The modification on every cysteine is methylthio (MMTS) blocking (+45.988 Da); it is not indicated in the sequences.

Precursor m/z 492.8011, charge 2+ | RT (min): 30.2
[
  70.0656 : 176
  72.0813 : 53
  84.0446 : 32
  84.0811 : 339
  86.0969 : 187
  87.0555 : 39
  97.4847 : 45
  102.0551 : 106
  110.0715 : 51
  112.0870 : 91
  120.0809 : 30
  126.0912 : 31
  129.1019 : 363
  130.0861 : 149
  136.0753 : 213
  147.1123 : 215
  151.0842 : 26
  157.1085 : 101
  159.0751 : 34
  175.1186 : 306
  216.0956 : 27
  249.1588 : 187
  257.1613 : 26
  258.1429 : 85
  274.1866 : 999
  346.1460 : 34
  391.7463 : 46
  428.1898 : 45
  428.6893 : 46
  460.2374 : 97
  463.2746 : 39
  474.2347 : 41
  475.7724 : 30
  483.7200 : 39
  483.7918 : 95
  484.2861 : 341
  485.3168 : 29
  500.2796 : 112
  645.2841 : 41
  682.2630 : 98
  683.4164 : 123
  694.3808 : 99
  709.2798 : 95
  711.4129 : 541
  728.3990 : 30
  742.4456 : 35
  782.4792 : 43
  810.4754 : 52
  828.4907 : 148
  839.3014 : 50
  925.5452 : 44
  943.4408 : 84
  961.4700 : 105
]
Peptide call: RSLKPEVR
Assignment confidence: 90%
Modified residues: none; Monoisotopic mass: 983.5876 Da; Intensity explained: 61%; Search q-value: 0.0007; Precursor neutral mass: 983.588 Da
Ion assignments:
70.0656	imm. P
72.0813	imm. V
84.0446	imm. E-H2O
84.0811	imm. K-NH3
86.0969	imm. L/I
102.0551	imm. E
112.0870	imm. R-NH3
157.1085	y1-H2O
175.1186	y1
257.1613	y2-NH3
274.1866	y2
483.7918	precursor-H2O++
484.2861	precursor-NH3++
485.3168	b4
500.2796	y4
683.4164	a6
694.3808	b6-NH3
711.4129	b6
810.4754	b7
828.4907	y7

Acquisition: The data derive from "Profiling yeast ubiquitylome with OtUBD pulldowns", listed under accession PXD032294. Sample source (organism): Saccharomyces cerevisiae. The sample: material: whole cell lysate, affinity pulldown eluate; medium: YPD; time: mid-exponential phase. The digest was prepared with trypsin. These spectra were measured on Q Exactive.